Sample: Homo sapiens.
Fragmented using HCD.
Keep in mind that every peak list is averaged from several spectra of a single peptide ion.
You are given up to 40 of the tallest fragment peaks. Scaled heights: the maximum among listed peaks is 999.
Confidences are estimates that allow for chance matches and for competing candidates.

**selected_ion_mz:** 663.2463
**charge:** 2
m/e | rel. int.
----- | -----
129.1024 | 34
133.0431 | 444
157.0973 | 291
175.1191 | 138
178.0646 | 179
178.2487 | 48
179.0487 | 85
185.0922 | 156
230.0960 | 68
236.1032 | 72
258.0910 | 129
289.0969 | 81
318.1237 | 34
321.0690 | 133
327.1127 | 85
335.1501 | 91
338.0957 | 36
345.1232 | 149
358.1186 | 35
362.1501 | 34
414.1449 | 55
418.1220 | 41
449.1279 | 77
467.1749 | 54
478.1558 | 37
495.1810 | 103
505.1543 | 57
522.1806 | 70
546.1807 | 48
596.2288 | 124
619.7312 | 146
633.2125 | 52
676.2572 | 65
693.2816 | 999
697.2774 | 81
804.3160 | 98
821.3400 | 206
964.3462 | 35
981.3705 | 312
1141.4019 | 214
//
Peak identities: 133.0431 (Imm-C(cam)); 157.0973 (a(2)+); 175.1191 (y(1)+); 185.0922 (b(2)+); 230.0960 (internal PC[Carbamidomethyl]-CO); 258.0910 (internal PC[Carbamidomethyl]); 289.0969 (internal C[Carbamidomethyl]Q); 318.1237 (y(2)-NH3+); 321.0690 (internal C[Carbamidomethyl]C[Carbamidomethyl]); 327.1127 (b(3)-H2O+); 335.1501 (y(2)+); 345.1232 (b(3)+); 418.1220 (internal PC[Carbamidomethyl]C[Carbamidomethyl]); 449.1279 (internal C[Carbamidomethyl]C[Carbamidomethyl]Q); 478.1558 (y(3)-NH3+); 495.1810 (y(3)+); 505.1543 (b(4)+); 546.1807 (internal PC[Carbamidomethyl]C[Carbamidomethyl]Q); 596.2288 (y(4)+); 619.7312 (y(9)++); 633.2125 (b(5)+); 676.2572 (y(5)-NH3+); 693.2816 (y(5)+); 804.3160 (y(6)-NH3+); 821.3400 (y(6)+); 964.3462 (y(7)-NH3+); 981.3705 (y(7)+); 1141.4019 (y(8)+)
Call: SPC[Carbamidomethyl]C[Carbamidomethyl]QPTC[Carbamidomethyl]C[Carbamidomethyl]R
ID confidence: near certain, 99%
Elemental formula: C48H80N18O18S4; Calculated mass: 1324.4781 Da; Intensity explained: 85%; Cleavages seen: 9 of 9